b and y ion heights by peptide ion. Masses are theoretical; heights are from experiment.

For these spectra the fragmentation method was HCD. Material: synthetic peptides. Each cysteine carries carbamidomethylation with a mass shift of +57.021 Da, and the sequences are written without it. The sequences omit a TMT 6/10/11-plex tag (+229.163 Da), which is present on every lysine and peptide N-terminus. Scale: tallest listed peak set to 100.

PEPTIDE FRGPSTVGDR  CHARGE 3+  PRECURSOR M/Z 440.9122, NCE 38
175.119[100] = y1
223.622[1] = y4 2+
267.173[25] = b2 2+
290.146[3] = y2
295.684[6] = b3 2+
344.211[2] = b4 2+
347.167[38] = y3
366.188[2] = y7 2+
377.239[12] = b1
387.727[5] = b5 2+
438.250[21] = b6 2+
446.236[34] = y4
472.749[2] = y9 2+
487.785[10] = b7 2+
516.295[26] = b8 2+
533.340[1] = b2
547.283[25] = y5
573.809[60] = b9 2+
634.315[22] = y6
731.368[8] = y7
788.390[13] = y8
875.494[2] = b6

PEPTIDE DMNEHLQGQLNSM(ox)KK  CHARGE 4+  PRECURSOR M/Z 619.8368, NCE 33
345.197[10] = b1
367.270[4] = y2 2+
376.276[14] = y1
428.695[100] = b5 2+
440.788[1] = y3 2+
476.238[4] = b2
484.304[4] = y4 2+
485.237[22] = b6 2+
541.326[9] = y5 2+
549.266[21] = b7 2+
577.777[8] = b8 2+
586.675[4] = y11 3+
590.281[15] = b3
597.868[9] = y6 2+
641.806[14] = b9 2+
661.897[4] = y7 2+
690.408[29] = y8 2+
698.348[4] = b10 2+
719.323[73] = b4
733.534[1] = y2
754.437[22] = y9 2+
810.979[9] = y10 2+
856.382[15] = b5
969.466[3] = b6

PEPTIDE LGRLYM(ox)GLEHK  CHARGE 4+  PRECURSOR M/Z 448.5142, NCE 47
257.171[33] = y2 2+
278.692[33] = b3 2+
321.692[2] = y3 2+
335.234[10] = b4 2+
343.254[13] = b1
376.276[100] = y1
400.276[9] = b2
406.745[1] = y5 2+
416.766[20] = b5 2+
490.283[3] = b6 2+
513.335[19] = y2
518.794[3] = b7 2+
556.377[2] = b3
642.377[3] = y3
669.461[1] = b4
832.524[2] = b5

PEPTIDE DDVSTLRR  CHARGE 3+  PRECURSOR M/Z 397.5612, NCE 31
166.114[1] = y2 2+
175.119[66] = y1
222.656[3] = y3 2+
273.180[5] = y4 2+
316.696[8] = y5 2+
331.220[3] = y2
345.197[12] = b1
366.230[83] = y6 2+
423.743[17] = y7 2+
444.304[13] = y3
460.224[100] = b2
508.782[18] = b7 2+
545.352[6] = y4
559.292[22] = b3
646.325[7] = b4
747.372[5] = b5
860.456[3] = b6

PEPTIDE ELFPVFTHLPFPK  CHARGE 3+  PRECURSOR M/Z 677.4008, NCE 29
359.228[2] = y4 2+
376.276[2] = y1
415.771[2] = y5 2+
473.328[28] = y2
484.300[3] = y6 2+
600.834[55] = b8 2+
619.365[5] = b3
620.397[5] = y3
657.376[49] = b9 2+
717.450[100] = y4
779.437[3] = b11 2+
815.486[8] = b5
830.534[7] = y5
962.555[7] = b6
967.593[2] = y6
1063.603[27] = b7
1200.661[2] = b8

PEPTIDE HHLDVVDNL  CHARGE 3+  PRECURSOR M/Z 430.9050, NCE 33
132.102[4] = y1
252.648[7] = b2 2+
309.190[6] = b3 2+
366.703[100] = b4 2+
416.237[40] = b5 2+
465.772[3] = b6 2+
504.288[8] = b2
523.285[10] = b7 2+
617.372[2] = b3
732.399[3] = b4
831.467[1] = b5